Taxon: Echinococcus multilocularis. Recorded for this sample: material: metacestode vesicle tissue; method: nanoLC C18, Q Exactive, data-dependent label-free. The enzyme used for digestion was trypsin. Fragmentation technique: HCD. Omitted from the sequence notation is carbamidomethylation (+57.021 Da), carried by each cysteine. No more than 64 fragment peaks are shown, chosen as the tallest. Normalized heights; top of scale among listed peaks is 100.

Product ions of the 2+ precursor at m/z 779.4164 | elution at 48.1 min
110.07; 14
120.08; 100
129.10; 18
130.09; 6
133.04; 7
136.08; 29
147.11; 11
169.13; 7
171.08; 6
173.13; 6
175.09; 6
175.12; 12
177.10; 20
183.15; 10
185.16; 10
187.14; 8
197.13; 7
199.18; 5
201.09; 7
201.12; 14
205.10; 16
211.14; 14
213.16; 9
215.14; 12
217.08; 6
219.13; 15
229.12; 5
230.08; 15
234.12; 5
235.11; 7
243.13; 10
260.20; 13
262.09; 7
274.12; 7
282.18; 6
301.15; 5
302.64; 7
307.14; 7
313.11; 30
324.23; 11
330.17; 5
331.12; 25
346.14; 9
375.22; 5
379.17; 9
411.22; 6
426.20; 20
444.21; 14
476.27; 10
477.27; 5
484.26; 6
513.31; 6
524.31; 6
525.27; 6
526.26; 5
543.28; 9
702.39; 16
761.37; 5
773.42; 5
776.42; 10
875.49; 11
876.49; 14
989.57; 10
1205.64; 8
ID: DNTLVIEAPLLCTV
Conf.: 0.99
Lower-ranked matches: none in contention
Molecular formula: C68H116N16O23S; Matched intensity: 30%; Cleavages seen: 8 of 13; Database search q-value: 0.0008; Taxon: Echinococcus multilocularis; Residues the ladder does not order: D1-N2, I6-E7, P9-L11, T13-V14
Ion assignments:
| m/z | ion |
|---|---|
| 133.04 | imm C(cam) |
| 201.12 | y2-H2O |
| 219.13 | y2 |
| 230.08 | b2 |
| 282.18 | internal APL |
| 313.11 | b3-H2O |
| 324.23 | internal PLL |
| 331.12 | b3 |
| 379.17 | y3 |
| 411.22 | internal IEAP |
| 426.20 | b4-H2O |
| 444.21 | b4 |
| 484.26 | internal PLLC |
| 525.27 | b5-H2O |
| 526.26 | b5-NH3 |
| 543.28 | b5 |
| 702.39 | y6 |
| 773.42 | y7 |